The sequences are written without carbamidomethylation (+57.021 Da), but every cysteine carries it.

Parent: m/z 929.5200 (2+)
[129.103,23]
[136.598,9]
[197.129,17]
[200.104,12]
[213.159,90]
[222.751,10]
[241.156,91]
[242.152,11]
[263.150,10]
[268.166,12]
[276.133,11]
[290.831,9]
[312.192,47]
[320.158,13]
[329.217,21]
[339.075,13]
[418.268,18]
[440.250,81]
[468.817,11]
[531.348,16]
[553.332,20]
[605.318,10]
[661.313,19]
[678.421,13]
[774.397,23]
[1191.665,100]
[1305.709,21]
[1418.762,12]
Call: (+26.02)-TLAQLNPESSLFIIASK (85%)
Monoisotopic mass: 1857.0248 Da
Intensity explained: 73%
Bond coverage: 8 of 16
Species: Homo sapiens
Fragment annotation:
ion	m/z
y4	418.268
y5 +I	531.348
y6 +F	678.421
y11	1191.665
y12 +N	1305.709
b2 +(+26.02)-TL	241.156
b3 +A	312.192
b4 +Q	440.250
b5 +L	553.332
y1-H2O	129.103
a2	213.159
AQ internal	200.104
QL internal	242.152

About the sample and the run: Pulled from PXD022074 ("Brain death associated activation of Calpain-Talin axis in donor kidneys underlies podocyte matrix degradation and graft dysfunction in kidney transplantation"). The sample was sourced from Homo sapiens. Sample conditions: run type: fraction series; material: kidney cortex biopsy, pooled; fraction: gel slice 12. The sample was digested using trypsin. Spectra from Q Exactive HF.